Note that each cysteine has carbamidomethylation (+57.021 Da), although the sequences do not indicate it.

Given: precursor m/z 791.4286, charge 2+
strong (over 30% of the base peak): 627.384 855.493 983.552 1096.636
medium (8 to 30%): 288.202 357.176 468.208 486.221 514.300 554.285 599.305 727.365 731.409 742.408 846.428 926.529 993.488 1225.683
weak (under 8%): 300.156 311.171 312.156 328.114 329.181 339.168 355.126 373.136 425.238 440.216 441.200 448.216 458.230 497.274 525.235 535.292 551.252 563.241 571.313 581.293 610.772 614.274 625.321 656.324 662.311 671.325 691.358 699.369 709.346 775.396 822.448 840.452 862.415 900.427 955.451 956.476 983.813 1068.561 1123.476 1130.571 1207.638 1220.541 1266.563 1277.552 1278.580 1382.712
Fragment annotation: 288.202 is y2+ | 514.300 is y4+ | 627.384 is y5+ | 742.408 is y6+ | 855.493 is y7+ | 926.529 is y8+ | 983.552 is y9+ | 1096.636 is y10+ | 1225.683 is y11+ | 357.176 is b4+ | 486.221 is b5+ | 599.305 is b6+ | 656.324 is b7+ | 727.365 is b8+ | 840.452 is b9+ | 1068.561 is b11+ | 497.274 is y4-NH3+ | 339.168 is b4-H2O+ | 468.208 is b5-H2O+ | 581.293 is b6-H2O+ | 709.346 is b8-H2O+ | 822.448 is b9-H2O+ | 329.181 is a4+ | 571.313 is a6+ | 699.369 is a8+ | 300.156 is internal GEL
Best match: GGELELGAIDLPELR
Confidence: very high
Modifications: none
Monoisotopic mass: 1580.8410 Da
Precursor error: +1.0 ppm
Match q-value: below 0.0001
Precursor neutral mass: 1580.843 Da
Looks chimeric with: TVWHLCPDGAELMSLVDSEGR (3+), giving 448.216 is y4+ | 563.241 is y5+ | 662.311 is y6+ | 775.396 is y7+ | 1266.563 is b11+

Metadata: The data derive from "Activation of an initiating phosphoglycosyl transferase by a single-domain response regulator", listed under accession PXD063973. In terms of species, the sample is from Myxococcus xanthus DK 1622. The sample: strain: DK1622 background; material: cells. The enzyme used for digestion was trypsin. Precursors were fragmented using HCD; instrument: Orbitrap Exploris 480.